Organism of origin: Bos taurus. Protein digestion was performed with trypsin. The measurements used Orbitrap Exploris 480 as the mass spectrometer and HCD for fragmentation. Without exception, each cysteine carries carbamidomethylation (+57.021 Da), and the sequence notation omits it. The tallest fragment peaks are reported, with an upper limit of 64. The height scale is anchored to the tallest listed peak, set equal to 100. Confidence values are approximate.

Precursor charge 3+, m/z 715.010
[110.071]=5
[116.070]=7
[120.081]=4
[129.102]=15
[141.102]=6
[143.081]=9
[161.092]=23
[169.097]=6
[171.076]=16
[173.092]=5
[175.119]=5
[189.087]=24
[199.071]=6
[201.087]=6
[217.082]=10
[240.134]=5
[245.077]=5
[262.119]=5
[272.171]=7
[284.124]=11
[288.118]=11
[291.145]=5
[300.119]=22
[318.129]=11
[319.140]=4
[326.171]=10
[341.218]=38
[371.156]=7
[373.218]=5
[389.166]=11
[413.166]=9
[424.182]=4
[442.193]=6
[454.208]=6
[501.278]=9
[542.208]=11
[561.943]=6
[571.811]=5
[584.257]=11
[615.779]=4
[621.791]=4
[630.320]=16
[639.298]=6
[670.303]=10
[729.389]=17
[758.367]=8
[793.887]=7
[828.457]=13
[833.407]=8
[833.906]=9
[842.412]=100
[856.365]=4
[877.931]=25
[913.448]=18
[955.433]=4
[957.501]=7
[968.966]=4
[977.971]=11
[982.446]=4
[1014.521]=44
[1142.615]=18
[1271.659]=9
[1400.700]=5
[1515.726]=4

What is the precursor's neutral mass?
It comes to 2142.008 Da, via (m/z − 1.00728) × 3.

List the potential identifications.
TSEAAPADEEKGEVVEQTPR
Confidence in the match: almost certain

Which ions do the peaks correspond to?
y1 (175.12), y2 (272.17), y3 (373.22), y4 (501.28), y5 (630.32), y6 (729.39), y7 (828.46), y8 (957.50), y9 (1014.52), y10 (1142.62), y10 2+ (571.81), y11 (1271.66), y12 (1400.70), y13 (1515.73), y13 2+ (758.37), y14 2+ (793.89), y15 2+ (842.41), y16 2+ (877.93), y17 2+ (913.45), y18 2+ (977.97), b2 (189.09), b3 (318.13), b4 (389.17), y15-H2O 2+ (833.41), y15-NH3 2+ (833.91), y18-H2O 2+ (968.97), b2-H2O (171.08), b3-H2O (300.12), b4-H2O (371.16), b5-H2O (442.19), a2 (161.09), AP-CO internal (141.10), AA internal (143.08), AP internal (169.10), EA-CO internal (173.09), SE-H2O internal (199.07), EA internal (201.09), SE internal (217.08), AAP internal (240.13), DE internal (245.08), PAD internal (284.12), SEA internal (288.12), PADE internal (413.17), PADEE internal (542.21), PADEEK internal (670.30)

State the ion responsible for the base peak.
m/z 842.412 is due to y15 2+, that is, the last 15 residues (PADEEKGEVVEQTPR), charge 2+.

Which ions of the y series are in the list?
y1, y2, y3, y4, y5, y6, y7, y8, y9, y10, y11, y12, y13, y14, y15, y16, y17 and y18.

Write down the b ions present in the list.
b2, b3 and b4.

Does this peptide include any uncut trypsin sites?
The number of missed sites is 1: after K11.